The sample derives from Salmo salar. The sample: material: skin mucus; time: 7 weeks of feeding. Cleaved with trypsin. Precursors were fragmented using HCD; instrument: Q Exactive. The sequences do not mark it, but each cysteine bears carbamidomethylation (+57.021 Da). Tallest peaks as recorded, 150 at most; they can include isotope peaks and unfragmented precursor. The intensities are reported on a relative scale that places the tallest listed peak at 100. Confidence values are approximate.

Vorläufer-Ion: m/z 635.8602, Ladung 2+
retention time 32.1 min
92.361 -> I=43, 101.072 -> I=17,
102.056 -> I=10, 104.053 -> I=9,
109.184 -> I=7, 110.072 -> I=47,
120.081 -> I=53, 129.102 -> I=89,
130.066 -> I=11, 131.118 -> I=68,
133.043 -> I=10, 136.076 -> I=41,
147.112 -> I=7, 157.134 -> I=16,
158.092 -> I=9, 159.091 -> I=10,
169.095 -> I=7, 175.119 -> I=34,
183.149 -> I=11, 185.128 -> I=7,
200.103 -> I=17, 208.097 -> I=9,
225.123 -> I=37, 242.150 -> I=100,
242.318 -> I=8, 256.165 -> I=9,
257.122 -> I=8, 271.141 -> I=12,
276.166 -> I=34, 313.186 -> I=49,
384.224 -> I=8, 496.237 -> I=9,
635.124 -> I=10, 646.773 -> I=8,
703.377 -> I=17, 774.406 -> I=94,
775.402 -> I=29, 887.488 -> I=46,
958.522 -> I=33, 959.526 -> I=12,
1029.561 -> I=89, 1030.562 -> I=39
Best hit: LQAAIANAIETR 0.99
Modifications: none; Molecular formula: C54H95N17O18; Calculated monoisotopic mass: 1269.7041 Da; Precursor error: +1.4 ppm; Share of listed intensity explained: 59%; Bond coverage: 7 of 11; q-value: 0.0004; Source protein: Tumor-associated calcium signal transducer 2 (TACD2, B5XFC3); Species: Salmo salar; Measured neutral mass: 1269.706 Da
Identified fragments: 242.150 (b(2)); 774.406 (y(7)); 1029.561 (y(10)); 313.186 (b(3)); 887.488 (y(8)); 1030.562 (y(10) isotope); 225.123 (b(2)-NH3); 175.119 (y(1)); 276.166 (y(2)); 958.522 (y(9)); 200.103 (internal-QA); 101.072 (immonium Q); 703.377 (y(6)); 157.134 (internal-AI-CO); 959.526 (y(9) isotope); 271.141 (internal-QAA); 102.056 (immonium E); 158.092 (y(1)-NH3); 256.165 (internal-AAI); 257.122 (internal-ANA); 384.224 (b(4)); 185.128 (internal-AI)